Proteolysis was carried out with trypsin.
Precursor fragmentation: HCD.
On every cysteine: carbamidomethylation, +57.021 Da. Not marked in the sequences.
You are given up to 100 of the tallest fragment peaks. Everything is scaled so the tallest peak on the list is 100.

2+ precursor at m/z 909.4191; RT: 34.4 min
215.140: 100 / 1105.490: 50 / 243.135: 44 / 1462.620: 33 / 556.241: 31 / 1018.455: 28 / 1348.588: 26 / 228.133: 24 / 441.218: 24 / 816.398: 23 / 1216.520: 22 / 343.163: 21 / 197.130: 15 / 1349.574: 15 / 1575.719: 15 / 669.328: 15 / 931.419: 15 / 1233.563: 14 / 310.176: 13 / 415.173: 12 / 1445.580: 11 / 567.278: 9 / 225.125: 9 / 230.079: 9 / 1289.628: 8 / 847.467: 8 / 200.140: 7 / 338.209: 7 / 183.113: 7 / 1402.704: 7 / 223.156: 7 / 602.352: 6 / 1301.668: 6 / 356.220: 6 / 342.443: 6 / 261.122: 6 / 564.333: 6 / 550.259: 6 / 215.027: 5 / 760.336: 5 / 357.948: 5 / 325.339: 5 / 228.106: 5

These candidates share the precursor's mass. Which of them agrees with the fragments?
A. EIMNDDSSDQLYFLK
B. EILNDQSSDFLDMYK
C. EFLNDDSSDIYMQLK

B, that is, EILNDQSSDFLDMYK.

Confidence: 99%
Fragment ions:
* 310.176 = y2
* 441.218 = y3
* 556.241 = y4
* 669.328 = y5
* 816.398 = y6
* 931.419 = y7
* 1018.455 = y8
* 1105.490 = y9
* 1233.563 = y10
* 1348.588 = y11
* 1462.620 = y12
* 1575.719 = y13
* 243.135 = b2
* 356.220 = b3
* 1216.520 = y10-NH3
* 1445.580 = y12-NH3
* 225.125 = b2-H2O
* 338.209 = b3-H2O
* 567.278 = b5-H2O
* 215.140 = a2
* 200.140 = internal LN-CO
* 228.133 = internal LN
* 230.079 = internal ND
* 343.163 = internal LND